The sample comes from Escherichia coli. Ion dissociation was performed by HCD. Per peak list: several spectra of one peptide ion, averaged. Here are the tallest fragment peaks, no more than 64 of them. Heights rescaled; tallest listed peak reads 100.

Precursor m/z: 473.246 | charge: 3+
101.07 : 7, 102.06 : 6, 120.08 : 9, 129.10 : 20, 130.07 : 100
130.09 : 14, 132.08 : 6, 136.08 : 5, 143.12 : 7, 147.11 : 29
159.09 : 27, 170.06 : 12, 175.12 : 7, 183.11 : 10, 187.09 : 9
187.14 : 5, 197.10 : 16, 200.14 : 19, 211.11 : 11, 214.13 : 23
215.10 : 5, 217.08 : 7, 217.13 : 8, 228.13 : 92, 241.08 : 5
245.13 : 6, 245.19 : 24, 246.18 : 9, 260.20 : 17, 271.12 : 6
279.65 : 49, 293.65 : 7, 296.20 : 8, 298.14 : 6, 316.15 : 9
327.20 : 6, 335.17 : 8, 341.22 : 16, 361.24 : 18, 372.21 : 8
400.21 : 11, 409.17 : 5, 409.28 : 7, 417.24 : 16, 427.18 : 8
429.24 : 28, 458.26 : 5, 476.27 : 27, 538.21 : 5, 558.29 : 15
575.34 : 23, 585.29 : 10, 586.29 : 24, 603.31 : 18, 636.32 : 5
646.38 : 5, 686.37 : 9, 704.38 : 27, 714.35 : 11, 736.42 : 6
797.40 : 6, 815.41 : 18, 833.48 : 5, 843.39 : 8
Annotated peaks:
mz,ion
147.11,y1
260.20,y2
361.24,y3
476.27,y4
575.34,y5
704.38,y6
214.13,b2
400.21,b3
586.29,b4
293.65,b4++
714.35,b5
843.39,b6
129.10,y1-H2O
130.09,y1-NH3
458.26,y4-H2O
686.37,y6-H2O
815.41,y7-NH3
197.10,b2-NH3
372.21,a3
558.29,a4
215.10,internal VD
217.08,internal DT
298.14,internal VDT-H2O
316.15,internal VDT
429.24,internal VDTL
101.07,Imm-Q
102.06,Imm-E
159.09,Imm-W
Likeliest peptide: GRWWQEVDTLK
Posterior probability: 0.99
Also possible: none in contention
Calculated mass: 1416.7150 Da; Cleavages seen: 9 of 10; Order not fixed by the main ion series: G1-R2